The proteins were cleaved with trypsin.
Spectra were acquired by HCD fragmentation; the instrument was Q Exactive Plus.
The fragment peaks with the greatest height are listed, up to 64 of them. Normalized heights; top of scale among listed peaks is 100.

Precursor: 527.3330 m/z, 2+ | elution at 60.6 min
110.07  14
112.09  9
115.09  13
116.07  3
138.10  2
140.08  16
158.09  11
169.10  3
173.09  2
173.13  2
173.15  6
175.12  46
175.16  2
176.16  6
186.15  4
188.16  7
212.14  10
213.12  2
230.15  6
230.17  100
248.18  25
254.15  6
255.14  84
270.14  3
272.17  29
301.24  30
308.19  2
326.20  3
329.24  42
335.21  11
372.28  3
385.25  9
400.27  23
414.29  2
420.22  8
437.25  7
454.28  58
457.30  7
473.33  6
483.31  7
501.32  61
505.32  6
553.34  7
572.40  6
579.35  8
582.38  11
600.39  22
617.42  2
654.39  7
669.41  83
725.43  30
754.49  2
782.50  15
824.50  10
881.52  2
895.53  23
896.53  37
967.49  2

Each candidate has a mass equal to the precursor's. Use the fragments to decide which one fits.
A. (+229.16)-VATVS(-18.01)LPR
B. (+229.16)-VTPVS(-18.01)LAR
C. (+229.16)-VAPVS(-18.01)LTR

Option A, (+229.16)-VATVS(-18.01)LPR.

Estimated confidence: 0.90
Fragment assignments: imm(R-NH3) 112.09, y1-NH3 158.09, int(VS(-18.01)) 169.10, int(AT) 173.09, y1 175.12, cleaved tag 230.17, y2-NH3 255.14, int(TVS(-18.01)) 270.14, y2 272.17, a1 301.24, b1 329.24, a2 372.28, y3 385.25, b2 400.27, y4-NH3 437.25, y4 454.28, a3 473.33, b3-H2O 483.31, b3 501.32, y5 553.34, a4 572.40, b4-H2O 582.38, b4 600.39, y6 654.39, b5 669.41, y7 725.43, a6 754.49, b6 782.50